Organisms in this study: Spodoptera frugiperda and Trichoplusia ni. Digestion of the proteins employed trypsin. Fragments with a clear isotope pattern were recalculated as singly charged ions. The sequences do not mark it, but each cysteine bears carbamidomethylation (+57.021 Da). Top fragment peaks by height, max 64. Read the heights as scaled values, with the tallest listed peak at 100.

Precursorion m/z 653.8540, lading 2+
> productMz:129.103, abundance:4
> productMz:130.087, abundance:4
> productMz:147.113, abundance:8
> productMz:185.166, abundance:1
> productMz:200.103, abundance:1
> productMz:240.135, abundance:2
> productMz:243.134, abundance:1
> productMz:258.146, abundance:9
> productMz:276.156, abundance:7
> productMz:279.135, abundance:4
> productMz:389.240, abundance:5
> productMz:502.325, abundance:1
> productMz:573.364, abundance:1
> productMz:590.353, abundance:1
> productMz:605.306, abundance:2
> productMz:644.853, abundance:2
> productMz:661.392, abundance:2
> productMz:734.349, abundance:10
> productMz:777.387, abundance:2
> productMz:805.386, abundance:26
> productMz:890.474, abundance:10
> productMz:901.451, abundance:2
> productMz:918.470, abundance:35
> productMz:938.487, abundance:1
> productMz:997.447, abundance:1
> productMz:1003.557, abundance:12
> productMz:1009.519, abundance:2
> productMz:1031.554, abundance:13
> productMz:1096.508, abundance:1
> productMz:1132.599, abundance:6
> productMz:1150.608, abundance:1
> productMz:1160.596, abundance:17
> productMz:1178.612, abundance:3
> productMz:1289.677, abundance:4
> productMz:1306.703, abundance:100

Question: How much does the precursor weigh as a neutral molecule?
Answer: Result 1305.693 Da; calc: (m/z − 1.00728) × 2.

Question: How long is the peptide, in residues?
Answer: The peptide has 11 residues.

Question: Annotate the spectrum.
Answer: y1 147.113; y2 276.156; y3 389.240; y4 502.325; y5 573.364; y10 1150.608; b5 605.306; b6 734.349; b7 805.386; b8 918.470; b9 1031.554; b10 1160.596; y1-H2O 129.103; y1-NH3 130.087; y2-H2O 258.146; y10-H2O 1132.599; b8-NH3 901.451; a7 777.387; a8 890.474; a9 1003.557; prec-H2O++ 644.853; prec 1306.703; LE internal 243.134

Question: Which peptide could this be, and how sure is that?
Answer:
* RFATEEALLEK, almost certain

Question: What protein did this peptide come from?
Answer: Ubiquitin-conjugating enzyme E2 H (LOC118280698, A0A9R0ESV0, Spodoptera frugiperda), residues 147 to 157; number of other genes with the same peptide: 2.

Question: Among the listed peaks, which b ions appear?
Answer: b5, b6, b7, b8, b9 and b10.